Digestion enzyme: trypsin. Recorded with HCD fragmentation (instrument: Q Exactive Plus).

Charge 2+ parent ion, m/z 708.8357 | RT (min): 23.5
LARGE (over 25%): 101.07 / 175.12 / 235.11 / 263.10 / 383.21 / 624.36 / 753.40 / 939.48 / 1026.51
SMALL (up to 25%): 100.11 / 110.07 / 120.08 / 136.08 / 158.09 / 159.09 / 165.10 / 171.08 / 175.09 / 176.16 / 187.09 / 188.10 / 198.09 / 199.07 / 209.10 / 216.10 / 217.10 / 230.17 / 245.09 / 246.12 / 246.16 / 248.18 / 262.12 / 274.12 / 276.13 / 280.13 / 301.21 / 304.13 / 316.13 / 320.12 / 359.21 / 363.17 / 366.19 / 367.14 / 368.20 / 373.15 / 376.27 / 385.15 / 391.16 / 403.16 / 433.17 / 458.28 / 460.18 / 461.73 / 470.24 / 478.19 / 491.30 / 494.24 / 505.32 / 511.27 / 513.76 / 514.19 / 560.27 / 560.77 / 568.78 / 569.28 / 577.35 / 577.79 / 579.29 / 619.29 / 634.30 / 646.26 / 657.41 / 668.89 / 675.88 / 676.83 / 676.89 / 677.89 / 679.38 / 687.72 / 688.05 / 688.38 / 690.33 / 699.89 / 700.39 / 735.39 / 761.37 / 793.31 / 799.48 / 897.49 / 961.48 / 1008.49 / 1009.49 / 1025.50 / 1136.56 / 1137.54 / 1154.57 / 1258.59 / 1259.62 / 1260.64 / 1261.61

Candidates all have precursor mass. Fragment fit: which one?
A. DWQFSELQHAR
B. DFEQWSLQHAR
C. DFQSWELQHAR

The answer is C. Totals of matched b and y ions: 8 for A, 9 for B and 16 for C.

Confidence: very high
Fragment matches:
- 235.11: a2
- 1026.51: y8
- 101.07: immonium Q
- 753.40: y6
- 939.48: y7
- 624.36: y5
- 263.10: b2
- 383.21: y3
- 175.12: y1
- 511.27: y4
- 120.08: immonium F
- 246.16: y2
- 391.16: b3
- 569.28: y9-NH3 2+
- 198.09: int QS-H2O
- 216.10: int QS
- 159.09: immonium W
- 478.19: b4
- 460.18: b4-H2O
- 1154.57: y9
- 568.78: y9-H2O 2+
- 1137.54: y9-NH3
- 276.13: int FQ
- 366.19: y3-NH3
- 513.76: y8 2+
- 1009.49: y8-NH3
- 735.39: y6-H2O
- 373.15: b3-H2O
- 316.13: int WE
- 110.07: immonium H
- 274.12: int SW
- 188.10: int QS-CO
- 246.12: int SW-CO
- 368.20: y6-H2O 2+
- 245.09: b2-H2O
- 403.16: int SWE
- 470.24: y7 2+
- 494.24: y4-NH3
- 646.26: b5-H2O
- 385.15: int SWE-H2O
- 1008.49: y8-H2O
- 577.79: y9 2+
- 363.17: a3
- 158.09: y1-NH3
- 461.73: y7-NH3 2+
- 1136.56: y9-H2O
- 793.31: b6
- 209.10: int HA